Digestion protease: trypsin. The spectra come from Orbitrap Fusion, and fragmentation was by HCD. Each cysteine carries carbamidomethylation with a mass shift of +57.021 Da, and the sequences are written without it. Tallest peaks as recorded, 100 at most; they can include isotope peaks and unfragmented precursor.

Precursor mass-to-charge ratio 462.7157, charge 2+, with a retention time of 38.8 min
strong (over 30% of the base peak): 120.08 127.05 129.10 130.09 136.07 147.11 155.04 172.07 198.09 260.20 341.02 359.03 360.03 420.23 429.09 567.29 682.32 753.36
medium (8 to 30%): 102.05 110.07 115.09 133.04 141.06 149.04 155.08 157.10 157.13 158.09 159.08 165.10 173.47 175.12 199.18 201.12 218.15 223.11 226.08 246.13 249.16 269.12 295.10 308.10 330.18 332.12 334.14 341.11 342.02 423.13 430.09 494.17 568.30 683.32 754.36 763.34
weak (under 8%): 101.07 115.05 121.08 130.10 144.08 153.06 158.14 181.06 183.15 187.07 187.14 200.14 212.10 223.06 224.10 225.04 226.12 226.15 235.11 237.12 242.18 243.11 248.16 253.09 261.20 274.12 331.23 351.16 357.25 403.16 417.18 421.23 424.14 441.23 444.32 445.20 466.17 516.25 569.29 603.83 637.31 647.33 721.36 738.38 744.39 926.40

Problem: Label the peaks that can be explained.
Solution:
y1 +K	147.11
y2 +I	260.20
y3 +C	420.23
y4 +F	567.29
y5 +D	682.32
y6 +A	753.36
b2 +GN	172.07
b3 +A	243.11
y1-H2O	129.10
y1-NH3	130.09
y2-H2O	242.18
b2-NH3	155.04
b3-NH3	226.08
b4-NH3	341.11
a2	144.08
internal-ADF	334.14
internal-DFC	423.13
internal-ADFC	494.17
imm F	120.08
imm C(cam)	133.04
imm F+i	121.08
y1-H2O+i	130.10
y2+i	261.20
y3+i	421.23
internal-DFC+i	424.14
y4+i	568.30
y5+i	683.32
y6+i	754.36

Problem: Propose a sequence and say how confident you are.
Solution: GNADFCIK - 0.99